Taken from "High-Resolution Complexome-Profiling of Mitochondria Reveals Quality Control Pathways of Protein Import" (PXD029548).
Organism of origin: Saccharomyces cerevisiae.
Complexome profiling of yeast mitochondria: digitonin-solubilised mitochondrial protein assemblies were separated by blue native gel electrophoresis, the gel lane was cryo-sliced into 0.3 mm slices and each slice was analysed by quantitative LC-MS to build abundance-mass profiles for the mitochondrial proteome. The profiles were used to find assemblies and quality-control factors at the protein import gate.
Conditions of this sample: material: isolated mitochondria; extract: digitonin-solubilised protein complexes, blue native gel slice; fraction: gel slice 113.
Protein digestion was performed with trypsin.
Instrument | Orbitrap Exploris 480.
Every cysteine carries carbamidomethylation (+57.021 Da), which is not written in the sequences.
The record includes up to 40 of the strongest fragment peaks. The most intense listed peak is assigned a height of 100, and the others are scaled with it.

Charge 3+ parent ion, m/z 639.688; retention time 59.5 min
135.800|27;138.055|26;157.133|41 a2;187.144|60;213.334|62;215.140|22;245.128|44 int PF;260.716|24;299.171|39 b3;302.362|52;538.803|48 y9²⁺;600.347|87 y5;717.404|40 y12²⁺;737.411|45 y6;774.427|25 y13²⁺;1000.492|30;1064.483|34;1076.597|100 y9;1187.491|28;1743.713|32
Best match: AINANPFLPNKHPVTQR
Match probability: 0.90
Competing matches: none
PTMs: none
Formula: C86H137N27O23
Calculated monoisotopic mass: 1916.0381 Da
Explained intensity: 54%
Bond coverage: 6 of 16
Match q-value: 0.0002
Organism: Saccharomyces cerevisiae
Observed mass: 1916.042 Da